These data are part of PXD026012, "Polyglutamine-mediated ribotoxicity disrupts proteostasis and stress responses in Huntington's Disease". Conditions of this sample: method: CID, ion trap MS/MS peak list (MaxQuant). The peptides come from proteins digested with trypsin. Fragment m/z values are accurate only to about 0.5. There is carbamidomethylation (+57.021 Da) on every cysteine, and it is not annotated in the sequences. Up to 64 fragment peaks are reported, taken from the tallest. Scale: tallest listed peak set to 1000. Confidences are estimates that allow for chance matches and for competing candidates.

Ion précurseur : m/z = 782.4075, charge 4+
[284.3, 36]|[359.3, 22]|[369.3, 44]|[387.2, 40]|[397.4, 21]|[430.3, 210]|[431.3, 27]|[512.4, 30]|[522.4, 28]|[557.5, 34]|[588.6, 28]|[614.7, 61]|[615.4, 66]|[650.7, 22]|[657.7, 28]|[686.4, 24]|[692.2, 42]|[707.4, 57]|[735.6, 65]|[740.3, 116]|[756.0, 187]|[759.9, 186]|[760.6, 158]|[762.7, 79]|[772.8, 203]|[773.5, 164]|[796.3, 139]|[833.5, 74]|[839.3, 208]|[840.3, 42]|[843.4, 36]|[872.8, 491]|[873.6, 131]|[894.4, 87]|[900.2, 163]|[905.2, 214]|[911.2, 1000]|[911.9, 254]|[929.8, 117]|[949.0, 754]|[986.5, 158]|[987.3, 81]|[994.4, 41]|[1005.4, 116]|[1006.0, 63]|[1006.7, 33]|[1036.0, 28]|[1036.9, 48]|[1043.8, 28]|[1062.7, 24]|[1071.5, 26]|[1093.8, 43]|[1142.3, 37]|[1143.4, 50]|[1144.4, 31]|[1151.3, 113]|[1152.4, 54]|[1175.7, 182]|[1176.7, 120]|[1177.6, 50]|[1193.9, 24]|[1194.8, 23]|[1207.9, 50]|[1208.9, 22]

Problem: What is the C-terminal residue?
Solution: Residue: arginine (R).

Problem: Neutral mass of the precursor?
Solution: Mass (neutral) 3125.601 Da, computed as (m/z − 1.00728) × 4.

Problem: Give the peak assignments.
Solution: b3 = 284.3 | b4 = 397.4 | y4 = 430.3 | y4 M+1 = 431.3 | b5 = 512.4 | y6 = 692.2 | y21+++ = 796.3 | y7 = 839.3 | y7 M+1 = 840.3 | y14++ = 843.4 | y23+++ = 872.8 | b24+++ = 900.2 | y24+++ = 911.2 | y16++ = 929.8 | y8 = 986.5 | y8 M+1 = 987.3 | y27+++ = 1005.4 | y20++ = 1143.4 | y21++ = 1193.9

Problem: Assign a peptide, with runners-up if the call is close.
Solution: LGLLDTQTSQVLTAVDKDNKFFFDPSAR
ID confidence: confident